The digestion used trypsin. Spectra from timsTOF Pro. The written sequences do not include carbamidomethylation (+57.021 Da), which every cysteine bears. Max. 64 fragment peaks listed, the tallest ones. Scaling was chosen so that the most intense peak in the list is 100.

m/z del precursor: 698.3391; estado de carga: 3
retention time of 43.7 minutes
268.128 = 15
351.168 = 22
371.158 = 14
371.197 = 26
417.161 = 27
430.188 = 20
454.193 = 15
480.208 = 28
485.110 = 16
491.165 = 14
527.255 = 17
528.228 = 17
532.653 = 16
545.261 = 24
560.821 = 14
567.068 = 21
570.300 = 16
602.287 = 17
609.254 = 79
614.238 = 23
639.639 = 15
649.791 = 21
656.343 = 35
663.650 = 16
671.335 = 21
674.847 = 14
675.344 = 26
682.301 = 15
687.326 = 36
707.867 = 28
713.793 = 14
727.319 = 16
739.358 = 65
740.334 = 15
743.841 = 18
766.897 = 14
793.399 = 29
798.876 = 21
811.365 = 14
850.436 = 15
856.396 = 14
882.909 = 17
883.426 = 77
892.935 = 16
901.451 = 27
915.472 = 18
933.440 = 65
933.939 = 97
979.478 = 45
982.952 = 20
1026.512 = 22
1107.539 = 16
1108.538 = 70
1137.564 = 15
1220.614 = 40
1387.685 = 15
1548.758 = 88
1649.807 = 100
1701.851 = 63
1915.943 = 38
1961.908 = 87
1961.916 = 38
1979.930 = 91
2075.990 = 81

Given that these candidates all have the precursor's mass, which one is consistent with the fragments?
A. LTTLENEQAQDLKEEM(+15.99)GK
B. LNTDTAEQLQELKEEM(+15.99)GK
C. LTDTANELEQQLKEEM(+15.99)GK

Answer: B, LNTDTAEQLQELKEEM(+15.99)GK. b and y ion matches: 5 for A, 15 for B and 7 for C.

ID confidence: 0.99
Marked peaks:
mz,ion
351.168,y3
480.208,y4
609.254,y5
850.436,y7
979.478,y8
1107.539,y9
1220.614,y10
674.847,y11(2+)
739.358,y12(2+)
1548.758,y13
1649.807,y14
882.909,y15(2+)
933.440,y16(2+)
1979.930,y17
545.261,b5
915.472,y8-64
901.451,y16-64(2+)
1961.916,y17-18
527.255,b5-18
528.228,b5-17
727.319,b7-18
798.876,b14-17(2+)
417.161,internal DTAE
933.939,y16(2+)+i